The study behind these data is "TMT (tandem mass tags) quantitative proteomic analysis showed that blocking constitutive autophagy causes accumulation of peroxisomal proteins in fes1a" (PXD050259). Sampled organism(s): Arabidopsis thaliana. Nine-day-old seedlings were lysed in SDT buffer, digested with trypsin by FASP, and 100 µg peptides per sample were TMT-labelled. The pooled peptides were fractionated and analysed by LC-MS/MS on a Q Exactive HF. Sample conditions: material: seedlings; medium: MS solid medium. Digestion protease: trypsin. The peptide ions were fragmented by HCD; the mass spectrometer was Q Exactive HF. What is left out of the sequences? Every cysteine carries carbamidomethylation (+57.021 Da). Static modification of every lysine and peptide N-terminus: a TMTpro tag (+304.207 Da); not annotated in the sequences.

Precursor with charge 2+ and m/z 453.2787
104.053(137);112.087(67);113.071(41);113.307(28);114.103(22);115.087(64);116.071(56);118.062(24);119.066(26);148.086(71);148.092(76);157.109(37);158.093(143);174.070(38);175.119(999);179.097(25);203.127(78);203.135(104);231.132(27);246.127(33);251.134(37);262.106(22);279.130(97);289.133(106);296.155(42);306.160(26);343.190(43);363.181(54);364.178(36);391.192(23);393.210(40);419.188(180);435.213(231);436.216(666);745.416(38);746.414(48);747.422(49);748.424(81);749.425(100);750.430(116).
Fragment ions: 175.119 is y1, 157.109 is y1-H2O, 158.093 is y1-NH3, 112.087 is Imm-R-NH3
Sequences that fit:
#1 AAAAAAR [60%]
Neutral mass: 904.543 Da